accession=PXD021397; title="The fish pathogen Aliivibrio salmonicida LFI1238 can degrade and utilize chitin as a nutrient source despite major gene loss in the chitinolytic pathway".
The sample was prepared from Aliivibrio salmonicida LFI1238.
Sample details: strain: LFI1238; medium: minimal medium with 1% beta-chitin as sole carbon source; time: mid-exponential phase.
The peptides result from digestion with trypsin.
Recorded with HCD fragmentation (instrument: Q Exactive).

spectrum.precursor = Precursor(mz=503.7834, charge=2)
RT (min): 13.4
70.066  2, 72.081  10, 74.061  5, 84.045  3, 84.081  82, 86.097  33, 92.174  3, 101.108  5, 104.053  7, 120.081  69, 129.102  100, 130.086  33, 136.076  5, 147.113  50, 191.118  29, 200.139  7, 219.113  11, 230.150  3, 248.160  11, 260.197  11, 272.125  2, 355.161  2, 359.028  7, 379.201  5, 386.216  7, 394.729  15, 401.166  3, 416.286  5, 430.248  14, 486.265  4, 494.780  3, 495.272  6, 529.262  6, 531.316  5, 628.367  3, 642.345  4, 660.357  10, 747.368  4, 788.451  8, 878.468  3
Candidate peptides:
1. FAKEDGVIK (confidence 90%)
2. KGTELVMTK (confidence 5%)
Different peptides fit this precursor.
PTMs: none
Precursor mass error: +2.7 ppm
Share of listed intensity explained: 89%
Bonds covered: 7 of 8
Precursor neutral mass: 1005.552 Da
Order not shown by the fragments: G6-V7
Assignments (best match): y1-H2O+ = 129.102 | immonium K-NH3 = 84.081 | immonium F = 120.081 | y1+ = 147.113 | y1-NH3+ = 130.086 | immonium L/I = 86.097 | a2+ = 191.118 | y7++ = 394.729 | y8++ = 430.248 | b2+ = 219.113 | y2+ = 260.197 | immonium V = 72.081 | y6+ = 660.357 | y7+ = 788.451 | y7-NH3++ = 386.216 | internal AK = 200.139 | parent-NH3++ = 495.272 | y4+ = 416.286 | y5+ = 531.316 | immonium K = 101.108 | y6-H2O+ = 642.345 | b7+ = 747.368 | parent-H2O++ = 494.780 | internal EDGV = 401.166 | immonium E-H2O = 84.045 | internal DGV = 272.125